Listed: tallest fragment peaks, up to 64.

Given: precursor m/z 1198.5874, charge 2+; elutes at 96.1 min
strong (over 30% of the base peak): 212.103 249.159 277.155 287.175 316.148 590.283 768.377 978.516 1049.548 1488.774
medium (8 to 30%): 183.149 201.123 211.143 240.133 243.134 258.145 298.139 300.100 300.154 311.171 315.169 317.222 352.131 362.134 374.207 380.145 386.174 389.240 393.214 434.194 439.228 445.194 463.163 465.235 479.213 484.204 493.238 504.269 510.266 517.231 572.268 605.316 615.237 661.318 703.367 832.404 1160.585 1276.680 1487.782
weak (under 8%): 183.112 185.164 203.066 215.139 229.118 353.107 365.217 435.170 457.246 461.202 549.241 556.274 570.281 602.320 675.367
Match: YISDIEGMPNVQAPIYTDIEK - 99%
PTMs: none; Theoretical neutral mass: 2395.1617 Da; Precursor mass error: -0.6 ppm; Matched intensity: 61%; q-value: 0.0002; Taxon: Priestia megaterium; Measured neutral mass: 2395.160 Da
Ion assignments: [(389.24, "y3"), (504.27, "y4"), (605.32, "y5"), (768.38, "y6"), (978.52, "y8"), (1049.55, "y9"), (1276.68, "y11"), (1487.78, "y13"), (277.16, "b2"), (479.21, "b4"), (258.15, "y2-H2O"), (1160.59, "y10-NH3"), (461.20, "b4-H2O"), (249.16, "a2"), (298.14, "ISD-H2O internal"), (300.15, "IEG internal"), (311.17, "PNV internal"), (316.15, "ISD internal"), (362.13, "YTD-H2O internal"), (374.21, "PIY internal"), (380.15, "YTD internal"), (439.23, "PNVQ internal"), (445.19, "SDIE internal"), (510.27, "PNVQA internal"), (590.28, "PIYTD internal"), (703.37, "PIYTDI internal"), (1488.77, "y13 M+1")]

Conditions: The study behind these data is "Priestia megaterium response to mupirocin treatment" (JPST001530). The sample comes from Priestia megaterium NBRC 15308 = ATCC 14581. Conditions of this sample: strain: NBRC 15308 (ATCC 14581). The peptides result from digestion with trypsin. Instrument = Q Exactive.